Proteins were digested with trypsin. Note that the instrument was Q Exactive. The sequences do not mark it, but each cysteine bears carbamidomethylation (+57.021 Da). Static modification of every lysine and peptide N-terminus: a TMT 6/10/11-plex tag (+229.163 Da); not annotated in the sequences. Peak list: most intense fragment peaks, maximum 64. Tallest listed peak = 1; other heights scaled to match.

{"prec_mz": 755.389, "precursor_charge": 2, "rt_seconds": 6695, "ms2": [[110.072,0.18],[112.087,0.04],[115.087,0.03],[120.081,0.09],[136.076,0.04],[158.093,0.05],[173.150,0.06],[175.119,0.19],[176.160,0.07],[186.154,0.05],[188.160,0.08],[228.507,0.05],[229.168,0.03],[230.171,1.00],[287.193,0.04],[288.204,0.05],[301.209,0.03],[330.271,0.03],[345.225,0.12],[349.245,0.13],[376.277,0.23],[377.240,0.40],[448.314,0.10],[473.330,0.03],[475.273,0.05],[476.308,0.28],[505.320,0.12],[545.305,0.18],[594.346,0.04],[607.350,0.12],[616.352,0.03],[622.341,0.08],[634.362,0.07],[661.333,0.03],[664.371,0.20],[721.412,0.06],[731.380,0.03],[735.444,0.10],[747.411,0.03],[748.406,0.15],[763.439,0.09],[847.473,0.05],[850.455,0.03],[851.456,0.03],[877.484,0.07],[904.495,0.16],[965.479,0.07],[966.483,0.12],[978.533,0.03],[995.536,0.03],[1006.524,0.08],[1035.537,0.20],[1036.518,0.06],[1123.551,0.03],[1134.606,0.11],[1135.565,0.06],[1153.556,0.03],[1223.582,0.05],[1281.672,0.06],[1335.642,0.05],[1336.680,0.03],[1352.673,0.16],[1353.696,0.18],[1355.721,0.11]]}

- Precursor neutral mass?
  Mass (neutral) 1508.763 Da, computed as (m/z − 1.00728) × 2.

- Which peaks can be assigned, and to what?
  y1 = 175.119 | y2 = 288.204 | y3 = 345.225 | y5 = 545.305 | b1 = 287.193 | b3 = 475.273 | b4 = 622.341 | b5 = 721.412 | b6 = 850.455 | b7 = 965.479 | b8 = 1036.518 | y1-NH3 = 158.093 | a4 = 594.346 | Imm-R-NH3 = 112.087 | Imm-F = 120.081 | tag ion = 230.171 | b6+i = 851.456

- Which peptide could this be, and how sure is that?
  1. GTSFVEDAEGLR, probability 99%

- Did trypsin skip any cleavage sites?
  Missed cleavages: none.

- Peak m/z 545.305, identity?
  m/z 545.305 is identified as y5, representing the last 5 residues (AEGLR), charge 1+.

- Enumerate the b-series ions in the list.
  b1, b3, b4, b5, b6, b7 and b8.

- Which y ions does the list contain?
  y1, y2, y3 and y5.